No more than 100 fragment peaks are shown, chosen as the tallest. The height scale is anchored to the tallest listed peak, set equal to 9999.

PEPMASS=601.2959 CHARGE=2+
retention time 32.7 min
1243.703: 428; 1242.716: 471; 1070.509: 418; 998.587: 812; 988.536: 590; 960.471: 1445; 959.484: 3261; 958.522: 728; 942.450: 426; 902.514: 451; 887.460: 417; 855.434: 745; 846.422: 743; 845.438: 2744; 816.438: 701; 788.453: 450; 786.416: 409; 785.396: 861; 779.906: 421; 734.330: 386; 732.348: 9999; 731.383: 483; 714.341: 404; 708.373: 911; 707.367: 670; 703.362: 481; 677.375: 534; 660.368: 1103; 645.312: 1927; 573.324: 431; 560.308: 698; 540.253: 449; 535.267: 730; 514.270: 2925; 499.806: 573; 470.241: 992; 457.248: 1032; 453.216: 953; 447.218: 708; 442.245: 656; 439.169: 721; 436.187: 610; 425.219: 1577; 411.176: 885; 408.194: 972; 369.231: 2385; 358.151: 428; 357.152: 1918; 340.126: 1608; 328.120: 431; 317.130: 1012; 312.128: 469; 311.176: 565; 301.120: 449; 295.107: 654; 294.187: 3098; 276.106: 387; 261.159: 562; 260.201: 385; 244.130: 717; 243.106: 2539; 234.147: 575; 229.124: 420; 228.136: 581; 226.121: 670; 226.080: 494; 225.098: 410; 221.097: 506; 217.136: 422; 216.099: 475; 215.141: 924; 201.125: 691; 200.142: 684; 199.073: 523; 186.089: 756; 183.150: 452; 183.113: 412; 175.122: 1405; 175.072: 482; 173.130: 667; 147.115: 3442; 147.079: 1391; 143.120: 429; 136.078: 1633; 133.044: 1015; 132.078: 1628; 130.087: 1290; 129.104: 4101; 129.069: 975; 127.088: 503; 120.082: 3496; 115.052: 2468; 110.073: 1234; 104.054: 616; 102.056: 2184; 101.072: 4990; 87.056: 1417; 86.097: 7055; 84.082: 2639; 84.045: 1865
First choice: GGQNISMGYFK - near certain
Modifications: none | Error: +14.6 ppm | Share of listed intensity explained: 63% | Backbone bonds with an ion: 9 of 10 | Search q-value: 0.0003 | Organism: Homo sapiens | Specificity: one end was not made by the enzyme | Order not shown by the fragments: none
Explained peaks:
147.12 y1
294.19 y2
457.25 y3
514.27 y4
645.31 y5
732.35 y6
845.44 y7
959.48 y8
115.05 b2
243.11 b3
357.15 b4
470.24 b5
129.10 y1-H2O
130.09 y1-NH3
714.34 y6-H2O
942.45 y8-NH3
1070.51 y9-NH3
535.27 y9-H2O++
225.10 b3-H2O
226.08 b3-NH3
340.13 b4-NH3
453.22 b5-NH3
540.25 b6-NH3
87.06 a2
442.25 a5
173.13 internal IS-CO
183.11 internal IS-H2O
186.09 internal GQ
200.14 internal NI-CO
201.13 internal IS
228.14 internal NI
276.11 internal SMG
439.17 internal SMGY
84.05 immonium Q-NH3
84.08 immonium K-NH3
86.10 immonium L/I
101.07 immonium Q
104.05 immonium M
120.08 immonium F
136.08 immonium Y

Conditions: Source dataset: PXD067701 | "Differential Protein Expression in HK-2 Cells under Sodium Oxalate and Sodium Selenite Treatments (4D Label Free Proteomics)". Organism of origin: Homo sapiens. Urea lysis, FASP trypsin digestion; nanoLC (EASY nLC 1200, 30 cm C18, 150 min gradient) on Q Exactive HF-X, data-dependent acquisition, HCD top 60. Experimental condition: strain: HK-2; material: cells; treatment: sodium oxalate. The enzyme used for digestion was trypsin. Precursors were fragmented using HCD.